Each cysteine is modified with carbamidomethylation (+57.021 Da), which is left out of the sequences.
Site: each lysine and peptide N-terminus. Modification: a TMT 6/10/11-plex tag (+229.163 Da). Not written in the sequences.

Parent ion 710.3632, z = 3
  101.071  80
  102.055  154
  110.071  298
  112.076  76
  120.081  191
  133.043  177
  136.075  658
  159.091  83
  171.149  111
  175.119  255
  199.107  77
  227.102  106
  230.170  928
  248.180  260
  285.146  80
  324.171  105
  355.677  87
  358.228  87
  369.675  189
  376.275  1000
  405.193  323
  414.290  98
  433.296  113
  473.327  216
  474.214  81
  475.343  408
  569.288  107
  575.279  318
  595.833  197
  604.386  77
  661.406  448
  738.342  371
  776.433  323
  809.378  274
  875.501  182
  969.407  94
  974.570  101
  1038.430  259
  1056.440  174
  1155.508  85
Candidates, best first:
1. QGCYACSVVVDGEVK: very high
PTMs: only the fixed ones; Formula: C85[13C]8H151N21[15N]2O29S2; Calculated mass: 2128.0699 Da; Bonds covered: 13 of 14; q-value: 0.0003; Neutral mass: 2128.068 Da
Peak annotations:
101.071 → immonium Q
102.055 → immonium E
133.043 → immonium C(cam)
136.075 → immonium Y
230.170 → whole tag
358.228 → b1
376.275 → y1
475.343 → y2
575.279 → b3
604.386 → y3
661.406 → y4
738.342 → b4
776.433 → y5
809.378 → b5
875.501 → y6
969.407 → b6
974.570 → y7
1038.430 → b7-H2O
1056.440 → b7
1155.508 → b8

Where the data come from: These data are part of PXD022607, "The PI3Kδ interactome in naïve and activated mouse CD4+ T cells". The sample under study is from Mus musculus. Recorded for this sample: material: CD4+ T cell blasts; extract: streptavidin affinity purification; mixed: p110δ-AviTag vs control pull-down, unstimulated vs TCR-stimulated. Digested with trypsin. Instrument: Q Exactive Plus, HCD.